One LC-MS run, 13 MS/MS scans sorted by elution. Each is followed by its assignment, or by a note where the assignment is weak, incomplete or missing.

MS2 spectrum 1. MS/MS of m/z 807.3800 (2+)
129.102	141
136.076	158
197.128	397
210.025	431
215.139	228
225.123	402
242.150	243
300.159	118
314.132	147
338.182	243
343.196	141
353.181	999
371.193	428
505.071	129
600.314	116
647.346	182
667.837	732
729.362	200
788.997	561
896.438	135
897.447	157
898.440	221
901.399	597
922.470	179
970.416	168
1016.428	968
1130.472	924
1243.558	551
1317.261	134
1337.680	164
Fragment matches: nothing assigned
Sequence: unknown

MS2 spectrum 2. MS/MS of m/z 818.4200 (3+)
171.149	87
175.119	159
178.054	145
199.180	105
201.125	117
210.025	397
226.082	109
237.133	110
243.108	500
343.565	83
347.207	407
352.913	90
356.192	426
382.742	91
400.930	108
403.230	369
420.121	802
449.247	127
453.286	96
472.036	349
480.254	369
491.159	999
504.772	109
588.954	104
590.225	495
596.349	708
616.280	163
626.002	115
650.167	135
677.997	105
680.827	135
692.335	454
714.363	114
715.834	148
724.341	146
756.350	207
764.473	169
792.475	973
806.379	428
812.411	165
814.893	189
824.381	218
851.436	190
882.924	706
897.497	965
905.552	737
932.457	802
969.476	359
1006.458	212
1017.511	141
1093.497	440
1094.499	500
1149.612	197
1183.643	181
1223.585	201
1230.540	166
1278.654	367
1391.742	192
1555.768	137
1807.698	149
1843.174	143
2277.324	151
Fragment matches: nothing assigned
Sequence: none found

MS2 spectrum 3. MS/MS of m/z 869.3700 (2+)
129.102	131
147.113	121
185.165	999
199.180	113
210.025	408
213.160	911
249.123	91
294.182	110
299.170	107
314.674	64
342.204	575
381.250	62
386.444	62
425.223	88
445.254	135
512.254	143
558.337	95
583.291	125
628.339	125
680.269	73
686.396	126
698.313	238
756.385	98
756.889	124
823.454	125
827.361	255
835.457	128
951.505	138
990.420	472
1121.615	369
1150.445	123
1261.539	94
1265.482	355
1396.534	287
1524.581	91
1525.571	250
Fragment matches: nothing assigned
Sequence: unknown

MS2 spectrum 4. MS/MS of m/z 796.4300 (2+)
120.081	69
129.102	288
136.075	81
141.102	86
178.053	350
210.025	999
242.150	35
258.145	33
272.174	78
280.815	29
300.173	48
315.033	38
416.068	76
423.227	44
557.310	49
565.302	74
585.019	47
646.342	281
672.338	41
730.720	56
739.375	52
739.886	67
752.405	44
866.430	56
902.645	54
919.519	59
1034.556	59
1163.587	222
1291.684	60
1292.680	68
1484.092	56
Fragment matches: 423.227: y3+ +FEK; 565.302: y5+ +AA; 919.519: y8+ +QLL; 1034.556: y9+ +D; 1163.587: y10+ +E; 1291.684: y11+ +K; 646.342: y11++; 739.375: y12++ +W; 300.173: b2+ +IW; 557.310: b4+ +KE; 672.338: b5+ +D; 129.102: y1-H2O+; 258.145: y2-H2O+; 272.174: a2+; 120.081: imm(F); 1292.680: y11+ 13C
Sequence: IWKEDQLLAAFEK via the M+1 peak
Confidence: 90%
Close rivals: -

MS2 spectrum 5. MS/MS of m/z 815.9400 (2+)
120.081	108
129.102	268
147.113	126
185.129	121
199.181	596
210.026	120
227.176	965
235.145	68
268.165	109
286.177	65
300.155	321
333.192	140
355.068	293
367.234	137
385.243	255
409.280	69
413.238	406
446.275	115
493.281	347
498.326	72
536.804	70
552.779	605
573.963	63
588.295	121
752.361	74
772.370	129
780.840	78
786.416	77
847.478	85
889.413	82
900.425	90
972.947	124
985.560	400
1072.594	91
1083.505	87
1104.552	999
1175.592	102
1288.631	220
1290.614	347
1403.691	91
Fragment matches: nothing assigned
Sequence: none found

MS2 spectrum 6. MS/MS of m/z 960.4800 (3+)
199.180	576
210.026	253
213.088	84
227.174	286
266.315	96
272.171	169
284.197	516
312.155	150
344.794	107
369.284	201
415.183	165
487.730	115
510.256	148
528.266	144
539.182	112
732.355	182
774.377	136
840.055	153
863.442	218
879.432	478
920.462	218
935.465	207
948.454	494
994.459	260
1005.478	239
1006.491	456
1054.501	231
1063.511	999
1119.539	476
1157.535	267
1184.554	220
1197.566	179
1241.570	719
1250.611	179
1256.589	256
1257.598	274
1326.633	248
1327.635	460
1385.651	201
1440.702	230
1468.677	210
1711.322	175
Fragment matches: nothing assigned
Sequence: none found

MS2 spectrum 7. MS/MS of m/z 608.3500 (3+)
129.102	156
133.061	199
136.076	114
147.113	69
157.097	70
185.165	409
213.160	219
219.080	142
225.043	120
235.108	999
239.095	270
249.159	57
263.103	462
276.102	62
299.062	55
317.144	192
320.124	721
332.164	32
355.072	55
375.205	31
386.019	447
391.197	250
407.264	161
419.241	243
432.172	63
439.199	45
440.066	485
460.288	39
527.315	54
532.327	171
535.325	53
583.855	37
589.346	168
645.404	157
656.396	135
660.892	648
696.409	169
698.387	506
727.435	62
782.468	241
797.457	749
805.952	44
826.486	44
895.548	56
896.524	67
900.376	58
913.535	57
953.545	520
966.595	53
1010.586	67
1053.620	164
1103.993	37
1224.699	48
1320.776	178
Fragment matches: nothing assigned
Sequence: none found

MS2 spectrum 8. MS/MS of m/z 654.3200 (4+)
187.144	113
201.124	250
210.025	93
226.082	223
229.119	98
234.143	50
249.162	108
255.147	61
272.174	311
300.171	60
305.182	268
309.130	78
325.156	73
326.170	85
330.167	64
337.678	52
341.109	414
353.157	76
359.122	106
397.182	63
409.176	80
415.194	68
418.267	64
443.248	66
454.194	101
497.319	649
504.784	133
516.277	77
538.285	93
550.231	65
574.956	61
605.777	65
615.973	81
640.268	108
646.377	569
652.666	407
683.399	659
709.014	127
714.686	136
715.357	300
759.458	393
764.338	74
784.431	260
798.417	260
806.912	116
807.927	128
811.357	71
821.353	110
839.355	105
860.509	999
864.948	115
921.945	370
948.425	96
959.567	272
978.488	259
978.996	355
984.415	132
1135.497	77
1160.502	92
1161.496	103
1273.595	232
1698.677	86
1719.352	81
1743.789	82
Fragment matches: 272.174: y2+ +PR; 497.319: y4+ +PK; 249.162: y4++; 683.399: y5+ +W; 798.417: y6+ +D; 504.784: y8++ +PL; 806.912: y12++; 538.285: y12+++; 921.945: y14++ +DD; 978.488: y15++ +L; 652.666: y15+++; 714.686: y16+++ +W; 359.122: b3+ +END; 255.147: y2-NH3+; 226.082: b2-H2O+; 341.109: b3-H2O+; 454.194: b4-H2O+; 640.268: b5-H2O+; 326.170: int. PLD; 415.194: int. DLW; 978.996: y15++ 13C
Sequence: ENDLWLDDFRDWPLDWPKPR via the M+1 peak
Confidence: 90%
Close rivals: -

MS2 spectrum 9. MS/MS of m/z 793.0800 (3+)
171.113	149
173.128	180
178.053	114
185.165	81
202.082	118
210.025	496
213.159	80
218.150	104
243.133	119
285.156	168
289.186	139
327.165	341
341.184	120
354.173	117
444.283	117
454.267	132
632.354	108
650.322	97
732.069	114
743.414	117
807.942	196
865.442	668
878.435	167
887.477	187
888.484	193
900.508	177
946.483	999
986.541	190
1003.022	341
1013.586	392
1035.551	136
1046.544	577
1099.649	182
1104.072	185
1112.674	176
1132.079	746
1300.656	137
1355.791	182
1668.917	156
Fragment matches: nothing assigned
Sequence: not identified

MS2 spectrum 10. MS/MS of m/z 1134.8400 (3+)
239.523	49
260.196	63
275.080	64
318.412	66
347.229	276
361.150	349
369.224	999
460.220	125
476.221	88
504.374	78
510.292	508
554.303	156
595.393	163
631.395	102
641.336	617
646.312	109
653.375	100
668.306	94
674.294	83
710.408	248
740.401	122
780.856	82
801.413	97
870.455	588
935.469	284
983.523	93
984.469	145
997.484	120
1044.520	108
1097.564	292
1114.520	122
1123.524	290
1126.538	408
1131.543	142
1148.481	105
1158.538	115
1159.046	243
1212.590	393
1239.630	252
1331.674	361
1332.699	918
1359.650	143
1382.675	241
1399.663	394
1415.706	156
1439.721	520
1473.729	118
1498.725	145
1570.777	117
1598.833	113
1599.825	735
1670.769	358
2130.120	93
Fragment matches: nothing assigned
Sequence: unidentified

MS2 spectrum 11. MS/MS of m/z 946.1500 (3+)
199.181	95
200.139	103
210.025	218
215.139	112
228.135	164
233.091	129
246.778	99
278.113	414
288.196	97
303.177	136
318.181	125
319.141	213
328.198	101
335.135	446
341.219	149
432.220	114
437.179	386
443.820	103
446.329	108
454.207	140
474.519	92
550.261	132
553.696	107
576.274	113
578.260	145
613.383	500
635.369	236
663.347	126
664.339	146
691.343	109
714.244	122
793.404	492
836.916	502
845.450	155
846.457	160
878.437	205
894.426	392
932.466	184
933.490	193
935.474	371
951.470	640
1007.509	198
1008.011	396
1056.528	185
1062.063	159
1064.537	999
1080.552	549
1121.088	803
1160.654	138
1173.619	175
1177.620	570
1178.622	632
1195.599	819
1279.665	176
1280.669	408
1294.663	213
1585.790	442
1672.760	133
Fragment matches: nothing assigned
Sequence: unassigned

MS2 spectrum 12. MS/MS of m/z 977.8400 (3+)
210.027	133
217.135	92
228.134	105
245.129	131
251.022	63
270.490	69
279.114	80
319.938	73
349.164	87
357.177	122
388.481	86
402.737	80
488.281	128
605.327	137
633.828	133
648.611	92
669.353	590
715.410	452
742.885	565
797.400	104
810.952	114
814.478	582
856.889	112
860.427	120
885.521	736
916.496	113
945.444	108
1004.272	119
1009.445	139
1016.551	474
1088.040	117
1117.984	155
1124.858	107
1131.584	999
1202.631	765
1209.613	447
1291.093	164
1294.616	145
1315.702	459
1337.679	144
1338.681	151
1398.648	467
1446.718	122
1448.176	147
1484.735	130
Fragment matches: nothing assigned
Sequence: unidentified

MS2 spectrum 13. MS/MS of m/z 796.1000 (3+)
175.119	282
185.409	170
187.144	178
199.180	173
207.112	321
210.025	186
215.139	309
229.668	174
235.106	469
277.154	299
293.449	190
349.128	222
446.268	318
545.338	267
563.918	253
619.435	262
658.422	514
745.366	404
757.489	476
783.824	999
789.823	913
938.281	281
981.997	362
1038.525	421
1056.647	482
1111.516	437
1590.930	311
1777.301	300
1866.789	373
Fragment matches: nothing assigned
Sequence: not identified

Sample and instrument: The sample was obtained from Caenorhabditis elegans. The protease here was trypsin. Instrument: Q Exactive.